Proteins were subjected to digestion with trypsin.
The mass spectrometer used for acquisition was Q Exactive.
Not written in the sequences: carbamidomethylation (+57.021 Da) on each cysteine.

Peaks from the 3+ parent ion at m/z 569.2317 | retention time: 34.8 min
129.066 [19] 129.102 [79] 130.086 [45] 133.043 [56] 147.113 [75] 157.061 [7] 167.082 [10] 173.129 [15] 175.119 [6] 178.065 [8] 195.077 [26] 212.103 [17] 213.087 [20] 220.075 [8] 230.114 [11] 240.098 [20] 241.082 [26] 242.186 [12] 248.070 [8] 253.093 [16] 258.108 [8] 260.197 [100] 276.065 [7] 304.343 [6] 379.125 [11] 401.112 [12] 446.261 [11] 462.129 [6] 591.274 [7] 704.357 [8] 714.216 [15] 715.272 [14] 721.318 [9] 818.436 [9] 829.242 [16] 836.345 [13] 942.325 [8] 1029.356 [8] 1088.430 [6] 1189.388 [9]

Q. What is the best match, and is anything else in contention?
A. QECSIDHDCDADLK
Match confidence: 0.99

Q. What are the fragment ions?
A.
y2: 260.197
y1-H2O: 129.102
y1: 147.113
imm. C(cam): 133.043
y1-NH3: 130.086
b2-NH3: 241.082
b2-H2O: 240.098
int(DH): 253.093
b6-H2O: 715.272
y7: 836.345
b3-NH3: 401.112
y2-H2O: 242.186
y4: 446.261
a2: 230.114
y6: 721.318
b2: 258.108
int(CS): 248.070
int(CS-CO): 220.075
int(DC): 276.065
int(DCDA): 462.129
y9: 1088.430

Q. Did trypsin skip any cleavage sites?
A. Missed sites: 0.